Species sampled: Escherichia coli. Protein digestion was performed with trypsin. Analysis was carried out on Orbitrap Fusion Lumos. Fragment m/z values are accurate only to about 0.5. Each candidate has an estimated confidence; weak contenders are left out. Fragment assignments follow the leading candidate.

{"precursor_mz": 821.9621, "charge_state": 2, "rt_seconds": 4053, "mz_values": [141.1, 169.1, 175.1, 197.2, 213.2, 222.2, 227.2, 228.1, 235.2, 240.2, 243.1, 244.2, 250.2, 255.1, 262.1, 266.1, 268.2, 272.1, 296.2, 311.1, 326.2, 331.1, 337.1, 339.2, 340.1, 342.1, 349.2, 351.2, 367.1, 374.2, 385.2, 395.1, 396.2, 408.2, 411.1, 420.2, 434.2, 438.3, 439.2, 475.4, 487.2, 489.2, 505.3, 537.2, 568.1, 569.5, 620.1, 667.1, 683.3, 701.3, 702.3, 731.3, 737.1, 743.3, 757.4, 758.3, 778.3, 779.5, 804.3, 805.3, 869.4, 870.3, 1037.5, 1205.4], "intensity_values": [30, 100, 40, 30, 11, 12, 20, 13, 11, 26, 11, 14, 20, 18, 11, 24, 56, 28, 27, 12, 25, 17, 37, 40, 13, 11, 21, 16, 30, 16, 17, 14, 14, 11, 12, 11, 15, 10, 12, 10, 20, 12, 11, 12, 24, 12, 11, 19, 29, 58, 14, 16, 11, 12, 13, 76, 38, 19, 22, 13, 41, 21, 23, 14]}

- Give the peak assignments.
  475.4 [y4]; 701.3 [y6 +PE]; 869.4 [y8 +PA]; 1037.5 [y10 +PA]; 1205.4 [y12 +PA]; 169.1 [b2 +AP]; 268.2 [b3 +V]; 367.1 [b4 +V]; 438.3 [b5 +A]; 683.3 [y6-H2O]; 250.2 [b3-H2O]; 349.2 [b4-H2O]; 420.2 [b5-H2O]; 141.1 [a2]; 240.2 [a3]; 339.2 [a4]; 702.3 [y6 iso1]; 870.3 [y8 iso1]

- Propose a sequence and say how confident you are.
  * APVVAPAPAPAPEVQTK (confidence 0.99)

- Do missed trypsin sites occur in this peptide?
  Count: 0.

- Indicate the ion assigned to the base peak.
  The signal at m/z 169.1 corresponds to b2, namely the first 2 residues (AP), charge 1+.